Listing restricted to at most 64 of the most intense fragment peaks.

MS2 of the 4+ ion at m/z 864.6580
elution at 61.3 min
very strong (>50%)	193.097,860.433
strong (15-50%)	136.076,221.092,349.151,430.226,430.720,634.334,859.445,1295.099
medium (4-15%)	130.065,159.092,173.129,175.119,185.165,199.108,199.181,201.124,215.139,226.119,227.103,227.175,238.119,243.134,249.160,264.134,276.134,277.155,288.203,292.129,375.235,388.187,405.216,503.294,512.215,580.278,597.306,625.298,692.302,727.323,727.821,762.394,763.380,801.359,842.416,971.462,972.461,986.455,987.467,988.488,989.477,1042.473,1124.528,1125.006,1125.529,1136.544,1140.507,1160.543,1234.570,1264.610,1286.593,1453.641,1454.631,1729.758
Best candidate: GYQYLLEPGDFRHWNEWGAFQ(+0.98)PQ(+0.98)MQSLR
Match confidence: high, 85%
Mods: deamidation on Q21 and deamidation on Q23 | Calculated monoisotopic mass: 3454.5829 Da | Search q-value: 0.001 | Protein: Beta-crystallin B1 (CRYBB1, P53674) | Position in protein: 203-230 | Residues whose order the peaks leave open: G1-Y2, L6-E7, P8-D10, F11-W17
Fragment annotation:
ion	m/z
Y immonium	136.076
W immonium	159.092
int(SL-CO)	173.129
y1	175.119
a2	193.097
int(EP-CO)	199.108
int(LL-CO)	199.181
int(SL)	201.124
int(LE-CO)	215.139
b2	221.092
int(EP)	227.103
int(LL)	227.175
int(LE)	243.134
int(YL-CO)	249.160
int(YQ-CO)	264.134
int(GAF)	276.134
int(YL)	277.155
y2	288.203
int(YQ)	292.129
b3	349.151
y3	375.235
int(QYL)	405.216
y7^2+	430.720
y4	503.294
b4	512.215
a5	597.306
b5	625.298
y5	634.334
y6	763.380
y7-H2O	842.416
y7	860.433
y8-H2O	971.462
y8-NH3	972.461
y8	989.477
b18^2+	1125.006
b10	1136.544
b19^2+	1160.543
y11	1264.610
y21-NH3^2+	1286.593
y21^2+	1295.099

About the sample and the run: Origin (species): Homo sapiens. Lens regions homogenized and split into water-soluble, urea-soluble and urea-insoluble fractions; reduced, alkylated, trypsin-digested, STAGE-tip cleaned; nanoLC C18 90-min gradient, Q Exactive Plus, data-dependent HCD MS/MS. The sample: material: lens fiber cells; extract: urea-soluble fraction; lens region: inner nucleus. The sample was digested using trypsin. Fragmentation by HCD.